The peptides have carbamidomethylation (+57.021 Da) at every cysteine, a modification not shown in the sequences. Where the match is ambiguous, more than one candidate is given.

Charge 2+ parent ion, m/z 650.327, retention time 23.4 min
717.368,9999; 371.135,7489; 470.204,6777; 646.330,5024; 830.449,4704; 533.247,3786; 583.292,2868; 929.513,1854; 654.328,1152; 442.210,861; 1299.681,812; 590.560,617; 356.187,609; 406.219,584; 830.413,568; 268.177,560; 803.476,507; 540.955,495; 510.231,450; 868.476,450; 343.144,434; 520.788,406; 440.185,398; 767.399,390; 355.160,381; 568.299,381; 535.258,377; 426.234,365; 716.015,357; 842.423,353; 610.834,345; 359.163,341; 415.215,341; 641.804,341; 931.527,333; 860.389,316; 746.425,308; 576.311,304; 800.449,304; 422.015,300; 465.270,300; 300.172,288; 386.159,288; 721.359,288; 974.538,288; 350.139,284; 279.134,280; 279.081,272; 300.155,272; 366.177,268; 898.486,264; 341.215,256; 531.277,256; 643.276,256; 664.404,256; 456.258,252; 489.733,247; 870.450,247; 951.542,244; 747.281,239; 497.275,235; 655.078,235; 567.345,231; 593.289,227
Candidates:
1. CVQ(-nh3)VLALCPTR 0.75
Identified fragments:
a3 343.144
y3-NH3 356.187
b3 371.135
a4 442.210
y8-H2O^2 456.258
y8^2 465.270
b4 470.204
y9^2 520.788
y4 533.247
b5 583.292
p-NH3^2 641.804
y5 646.330
b6 654.328
y6 717.368
b7 767.399
y7 830.449
y8 929.513

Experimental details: The biological material was derived from Akkermansia muciniphila ATCC BAA-835. The sample: strain: ATCC BAA-835; treatment: monoculture; medium: BHI base medium; material: cell pellet; time: 24 h. Digestion: trypsin. For these measurements the instrument was timsTOF Pro.